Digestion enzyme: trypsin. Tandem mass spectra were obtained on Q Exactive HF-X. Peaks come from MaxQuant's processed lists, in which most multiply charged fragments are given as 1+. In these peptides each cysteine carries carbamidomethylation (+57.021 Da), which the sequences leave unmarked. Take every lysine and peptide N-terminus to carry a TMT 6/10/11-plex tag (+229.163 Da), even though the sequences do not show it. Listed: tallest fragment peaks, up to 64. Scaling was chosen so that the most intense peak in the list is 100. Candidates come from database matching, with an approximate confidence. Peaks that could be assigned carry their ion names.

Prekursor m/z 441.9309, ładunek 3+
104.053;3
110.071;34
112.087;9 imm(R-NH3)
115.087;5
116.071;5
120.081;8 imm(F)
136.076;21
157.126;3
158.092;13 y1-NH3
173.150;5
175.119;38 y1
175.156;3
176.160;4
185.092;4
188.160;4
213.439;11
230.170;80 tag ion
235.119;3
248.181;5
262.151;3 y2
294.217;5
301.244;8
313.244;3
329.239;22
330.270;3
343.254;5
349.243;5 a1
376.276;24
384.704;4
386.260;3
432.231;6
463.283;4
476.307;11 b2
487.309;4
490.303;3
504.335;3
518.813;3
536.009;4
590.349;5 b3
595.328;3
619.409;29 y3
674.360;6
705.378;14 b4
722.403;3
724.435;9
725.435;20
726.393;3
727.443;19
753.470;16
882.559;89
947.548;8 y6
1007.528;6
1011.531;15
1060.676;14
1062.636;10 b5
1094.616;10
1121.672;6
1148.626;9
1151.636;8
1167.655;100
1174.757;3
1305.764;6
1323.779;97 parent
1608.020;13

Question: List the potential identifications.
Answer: FVNDKSR (confidence 99%)

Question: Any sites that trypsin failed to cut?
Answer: 1, after K5.

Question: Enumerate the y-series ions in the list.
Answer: y1, y2, y3 and y6.

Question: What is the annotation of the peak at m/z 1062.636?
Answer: m/z 1062.636 = b5; the first 5 residues (FVNDK), charge 1+.

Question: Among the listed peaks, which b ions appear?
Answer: b2, b3, b4 and b5.